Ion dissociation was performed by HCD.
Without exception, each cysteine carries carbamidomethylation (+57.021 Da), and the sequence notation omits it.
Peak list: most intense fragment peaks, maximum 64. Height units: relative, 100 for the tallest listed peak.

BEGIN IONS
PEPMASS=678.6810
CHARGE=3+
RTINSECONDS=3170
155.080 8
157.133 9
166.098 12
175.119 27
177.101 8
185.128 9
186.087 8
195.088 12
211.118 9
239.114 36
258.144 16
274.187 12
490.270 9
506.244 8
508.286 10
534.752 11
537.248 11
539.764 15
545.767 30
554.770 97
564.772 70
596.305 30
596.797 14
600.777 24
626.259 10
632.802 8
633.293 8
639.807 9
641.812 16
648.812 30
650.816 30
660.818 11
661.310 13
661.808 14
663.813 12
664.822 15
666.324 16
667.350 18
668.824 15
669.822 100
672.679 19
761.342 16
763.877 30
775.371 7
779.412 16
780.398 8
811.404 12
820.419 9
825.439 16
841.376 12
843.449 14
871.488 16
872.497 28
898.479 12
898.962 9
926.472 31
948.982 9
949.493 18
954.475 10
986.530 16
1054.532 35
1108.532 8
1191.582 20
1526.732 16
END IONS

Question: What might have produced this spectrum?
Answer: HTGVIPTHHQFITNERF - 0.99

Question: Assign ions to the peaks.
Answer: y5 at 666.324, y6 at 779.412, y7 at 926.472, y8 at 1054.532, y9 at 1191.582, y9 2+ at 596.305, y10 2+ at 664.822, y12 at 1526.732, y12 2+ at 763.877, y13 2+ at 820.419, y15 2+ at 898.479, y16 2+ at 948.982, b2 at 239.114, b5 at 508.286, b8 at 843.449, y13-H2O 2+ at 811.404, b5-H2O at 490.270, b8-H2O at 825.439, a2 at 211.118, p-H2O 3+ at 672.679, int TGV at 258.144

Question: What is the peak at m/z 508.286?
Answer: It is b5 at m/z 508.286: the first 5 residues (HTGVI), charge 1+.

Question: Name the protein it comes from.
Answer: Sorbin and SH3 domain-containing protein 1 (SORBS1, Q9BX66), residues 761 to 777.

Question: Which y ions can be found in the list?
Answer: y5, y6, y7, y8, y9, y10, y12, y13, y15 and y16.